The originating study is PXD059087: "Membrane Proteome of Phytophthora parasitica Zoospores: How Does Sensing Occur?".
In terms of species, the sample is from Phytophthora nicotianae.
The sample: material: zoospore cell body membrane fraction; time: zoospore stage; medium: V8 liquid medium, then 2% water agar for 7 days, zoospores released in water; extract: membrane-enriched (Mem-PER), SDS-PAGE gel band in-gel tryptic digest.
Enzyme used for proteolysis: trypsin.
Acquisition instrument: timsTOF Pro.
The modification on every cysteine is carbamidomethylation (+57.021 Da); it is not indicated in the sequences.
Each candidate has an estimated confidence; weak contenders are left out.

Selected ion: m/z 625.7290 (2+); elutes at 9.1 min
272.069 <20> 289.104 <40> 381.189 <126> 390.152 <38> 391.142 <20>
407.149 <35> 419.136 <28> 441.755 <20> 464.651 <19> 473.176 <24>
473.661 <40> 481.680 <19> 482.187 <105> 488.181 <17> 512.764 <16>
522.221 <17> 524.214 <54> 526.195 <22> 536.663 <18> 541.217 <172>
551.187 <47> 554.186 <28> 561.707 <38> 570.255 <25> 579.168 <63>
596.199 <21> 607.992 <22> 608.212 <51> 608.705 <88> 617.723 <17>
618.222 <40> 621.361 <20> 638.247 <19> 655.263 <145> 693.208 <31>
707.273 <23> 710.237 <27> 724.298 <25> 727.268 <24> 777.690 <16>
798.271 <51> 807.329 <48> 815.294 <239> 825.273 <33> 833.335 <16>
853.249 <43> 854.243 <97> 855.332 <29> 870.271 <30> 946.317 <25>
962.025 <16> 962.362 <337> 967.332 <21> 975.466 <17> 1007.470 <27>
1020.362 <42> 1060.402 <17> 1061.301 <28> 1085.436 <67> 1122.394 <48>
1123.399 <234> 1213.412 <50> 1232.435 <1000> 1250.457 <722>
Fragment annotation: [(1250.457, "p"), (962.362, "y8"), (815.294, "y7"), (541.217, "y5"), (655.263, "y6"), (381.189, "y4"), (579.168, "b4-NH3"), (798.271, "y7-NH3"), (1122.394, "y9"), (853.249, "b6-NH3"), (1020.362, "b8-H2O"), (561.707, "y9 2+"), (693.208, "b5-NH3"), (870.271, "b6"), (419.136, "b3-NH3"), (710.237, "b5"), (473.176, "y8-NH3 2+"), (967.332, "b7"), (596.199, "b4"), (272.069, "b2-NH3"), (481.680, "y8 2+")]
Match: QCFCNCPAGH (prob. 99%)
Elemental formula: C49H71N17O16S3; Theoretical neutral mass: 1249.4427 Da; Matched intensity: 46%; Backbone bonds with an ion: 7 of 9; Measured neutral mass: 1249.443 Da; Termini: one end was not made by the enzyme; Residues whose order the peaks leave open: A8-H10